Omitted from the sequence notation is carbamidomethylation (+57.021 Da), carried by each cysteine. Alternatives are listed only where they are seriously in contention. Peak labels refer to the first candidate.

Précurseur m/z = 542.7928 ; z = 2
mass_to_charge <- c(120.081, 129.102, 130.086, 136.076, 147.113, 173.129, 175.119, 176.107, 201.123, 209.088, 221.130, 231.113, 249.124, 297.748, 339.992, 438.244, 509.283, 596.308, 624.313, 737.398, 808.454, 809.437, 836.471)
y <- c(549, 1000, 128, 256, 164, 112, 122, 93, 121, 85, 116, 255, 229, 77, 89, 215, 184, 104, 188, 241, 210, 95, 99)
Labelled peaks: y(1) +K at 147.113 | y(4) +PGH at 438.244 | y(5) +A at 509.283 | y(6) +D at 624.313 | y(7) +I at 737.398 | y(8) +V at 836.471 | b(2) +FT at 249.124 | y(1)-H2O at 129.102 | y(1)-NH3 at 130.086 | b(2)-H2O at 231.113 | a(2) at 221.130 | int TV-CO at 173.129 | int TV at 201.123 | Imm-F at 120.081
Best match: FTVIDAPGHK (confidence 99%)
Modifications: none
Elemental formula: C50H77N13O14
Theoretical neutral mass: 1083.5713 Da
Precursor error: -0.2 ppm
Bond coverage: 6 of 9
Observed mass: 1083.571 Da

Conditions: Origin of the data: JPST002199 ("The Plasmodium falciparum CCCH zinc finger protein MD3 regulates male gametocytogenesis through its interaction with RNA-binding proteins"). Sample conditions: organism: Plasmodium falciparum. Proteins were cut into peptides with trypsin. Peptides were fragmented with HCD.